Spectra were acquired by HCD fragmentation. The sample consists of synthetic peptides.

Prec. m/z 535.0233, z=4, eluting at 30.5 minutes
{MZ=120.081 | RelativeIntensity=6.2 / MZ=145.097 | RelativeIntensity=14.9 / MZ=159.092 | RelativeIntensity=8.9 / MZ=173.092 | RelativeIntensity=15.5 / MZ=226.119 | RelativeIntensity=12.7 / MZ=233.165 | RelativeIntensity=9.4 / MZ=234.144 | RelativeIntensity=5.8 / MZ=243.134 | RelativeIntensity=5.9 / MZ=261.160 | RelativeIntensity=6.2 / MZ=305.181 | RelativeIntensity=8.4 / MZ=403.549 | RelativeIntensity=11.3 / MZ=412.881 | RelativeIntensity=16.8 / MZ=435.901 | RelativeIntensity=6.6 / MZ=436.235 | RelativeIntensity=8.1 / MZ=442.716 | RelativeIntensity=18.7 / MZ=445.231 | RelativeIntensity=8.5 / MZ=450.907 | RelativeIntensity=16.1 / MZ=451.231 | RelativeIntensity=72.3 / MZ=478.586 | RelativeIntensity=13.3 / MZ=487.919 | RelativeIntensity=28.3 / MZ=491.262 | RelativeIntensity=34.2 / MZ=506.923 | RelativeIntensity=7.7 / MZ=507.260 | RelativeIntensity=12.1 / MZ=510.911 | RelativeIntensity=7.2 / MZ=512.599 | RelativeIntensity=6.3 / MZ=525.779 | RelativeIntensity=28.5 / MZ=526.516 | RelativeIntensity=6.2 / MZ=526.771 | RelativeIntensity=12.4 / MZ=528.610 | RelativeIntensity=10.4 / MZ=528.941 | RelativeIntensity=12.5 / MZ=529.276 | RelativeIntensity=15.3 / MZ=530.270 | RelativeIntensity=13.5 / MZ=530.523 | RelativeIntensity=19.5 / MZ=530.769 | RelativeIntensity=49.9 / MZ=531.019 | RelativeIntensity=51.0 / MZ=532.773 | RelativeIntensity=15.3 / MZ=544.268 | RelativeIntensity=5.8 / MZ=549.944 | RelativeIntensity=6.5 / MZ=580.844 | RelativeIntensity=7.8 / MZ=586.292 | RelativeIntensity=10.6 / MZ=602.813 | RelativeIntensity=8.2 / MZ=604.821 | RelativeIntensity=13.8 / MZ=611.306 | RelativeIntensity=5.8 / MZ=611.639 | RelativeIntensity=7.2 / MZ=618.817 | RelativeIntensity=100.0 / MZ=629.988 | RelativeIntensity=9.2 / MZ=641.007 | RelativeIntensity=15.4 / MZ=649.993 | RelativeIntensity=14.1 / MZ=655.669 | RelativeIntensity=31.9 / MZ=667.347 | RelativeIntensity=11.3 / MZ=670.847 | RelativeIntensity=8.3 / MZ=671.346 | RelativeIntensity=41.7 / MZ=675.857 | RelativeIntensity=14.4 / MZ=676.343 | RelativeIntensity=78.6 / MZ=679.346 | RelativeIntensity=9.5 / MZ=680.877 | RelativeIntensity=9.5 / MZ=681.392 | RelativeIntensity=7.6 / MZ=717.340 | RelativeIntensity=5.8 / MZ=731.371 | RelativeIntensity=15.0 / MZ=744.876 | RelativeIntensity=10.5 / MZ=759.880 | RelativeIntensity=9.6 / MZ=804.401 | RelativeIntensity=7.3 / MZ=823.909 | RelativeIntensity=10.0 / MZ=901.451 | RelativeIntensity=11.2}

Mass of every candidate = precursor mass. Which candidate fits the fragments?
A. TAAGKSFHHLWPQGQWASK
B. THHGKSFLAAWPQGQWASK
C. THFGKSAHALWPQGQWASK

Selected: A, TAAGKSFHHLWPQGQWASK. How many b and y ions match? 22 for A, 20 for B and 20 for C.

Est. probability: 0.99
What each peak is:
ion	m/z
immonium F	120.081
a2	145.097
immonium W	159.092
b2	173.092
b3-H2O	226.119
y2	234.144
y3	305.181
b11+++	412.881
y8-NH3++	442.716
b12+++	445.231
y8++	451.231
b13+++	487.919
y4	491.262
b14+++	506.923
b14+++ isotope	507.260
b10++	525.779
p-H2O++++	530.523
p-NH3++++	530.769
p-NH3++++ isotope	531.019
y9++	544.268
b16+++	611.639
b11++	618.817
y17+++	655.669
b12++	667.347
y6	676.343
y18+++	679.346
b13++	731.371
b14++	759.880
y7	804.401
b15++	823.909
y8	901.451